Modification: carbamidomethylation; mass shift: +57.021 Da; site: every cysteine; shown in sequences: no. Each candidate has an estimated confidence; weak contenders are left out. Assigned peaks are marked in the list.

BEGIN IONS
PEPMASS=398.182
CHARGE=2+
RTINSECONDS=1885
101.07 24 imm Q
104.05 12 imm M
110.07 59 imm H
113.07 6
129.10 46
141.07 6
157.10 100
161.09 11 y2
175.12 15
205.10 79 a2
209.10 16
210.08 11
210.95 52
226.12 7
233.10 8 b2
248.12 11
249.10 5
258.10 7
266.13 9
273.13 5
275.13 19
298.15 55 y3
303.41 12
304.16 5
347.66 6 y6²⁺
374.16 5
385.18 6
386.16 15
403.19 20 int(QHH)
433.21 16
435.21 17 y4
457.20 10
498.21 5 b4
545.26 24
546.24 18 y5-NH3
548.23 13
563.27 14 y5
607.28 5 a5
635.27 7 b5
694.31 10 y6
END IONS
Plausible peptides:
* TMQHHAA 99%
Mods: none; Formula: C32H50N12O10S; Cleavages seen: 5 of 6; Protein match: Succinate dehydrogenase [ubiquinone] flavoprotein subunit, mitochondrial (SdhA, Q94523); Position in protein: 516-522; Organism: Drosophila melanogaster; Specificity: one end was not made by the enzyme

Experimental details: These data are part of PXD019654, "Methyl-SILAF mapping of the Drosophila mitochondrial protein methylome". The analysed material came from Drosophila melanogaster. Proteins were digested with trypsin. Fragmented by HCD.